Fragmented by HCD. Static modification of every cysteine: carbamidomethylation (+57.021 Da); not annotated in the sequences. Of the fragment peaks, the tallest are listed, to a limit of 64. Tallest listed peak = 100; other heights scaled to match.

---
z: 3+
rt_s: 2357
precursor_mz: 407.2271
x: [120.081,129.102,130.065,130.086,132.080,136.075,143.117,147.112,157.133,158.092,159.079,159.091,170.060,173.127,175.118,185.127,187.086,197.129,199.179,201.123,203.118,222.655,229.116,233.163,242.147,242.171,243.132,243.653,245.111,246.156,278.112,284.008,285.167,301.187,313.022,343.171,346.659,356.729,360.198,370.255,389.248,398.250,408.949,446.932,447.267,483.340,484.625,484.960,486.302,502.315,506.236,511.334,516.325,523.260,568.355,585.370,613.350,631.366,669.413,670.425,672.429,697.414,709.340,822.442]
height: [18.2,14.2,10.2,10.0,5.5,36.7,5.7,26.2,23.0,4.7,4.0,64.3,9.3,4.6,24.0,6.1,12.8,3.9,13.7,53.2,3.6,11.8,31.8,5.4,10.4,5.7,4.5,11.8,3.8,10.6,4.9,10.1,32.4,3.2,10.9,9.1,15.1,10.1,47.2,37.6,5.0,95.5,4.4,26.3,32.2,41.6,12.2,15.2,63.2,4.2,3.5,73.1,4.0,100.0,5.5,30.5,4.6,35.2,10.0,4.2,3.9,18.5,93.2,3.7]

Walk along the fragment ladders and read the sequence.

The uncharged mass of the precursor at m/z 407.2271 (3+) is 1218.659 Da.

y ions read from the C-terminal end; the starting point is water plus a proton (19.018):
y1 175.118: +156.100 = R
y2 246.156: +71.038 = A
y3 360.198: +114.042 = N
y4 523.260: +163.062 = Y
y5 709.340: +186.080 = W
Between the last y ion and the whole peptide (MH+): 510.33 = a gap, left open

b ladder (N-terminus first), start = proton (1.007):
b2 285.167: +284.160 = a mass that would fit Q + R
b3 398.250: +113.083 = L/I
b4 511.334: +113.084 = L/I
b5 697.414: +186.080 = W

Result: [284.160]LLWYNAR, incomplete where a mass is shown. L is written for L/I.

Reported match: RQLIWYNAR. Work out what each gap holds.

284.160 = RQ (calculated 284.160)
Calculated mass 1218.662 Da; observed 1218.659 Da.

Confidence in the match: firm
Matched peaks:
523.260,y4
398.250,b3
709.340,y5
511.334,b4
159.091,Imm-W
360.198,y3
483.340,a4
370.255,a3
136.075,Imm-Y
285.167,b2
175.118,y1
697.414,b5
346.659,y5-NH3++
246.156,y2
242.147,internal QL
343.171,y3-NH3
278.112,internal YN
158.092,y1-NH3
506.236,y4-NH3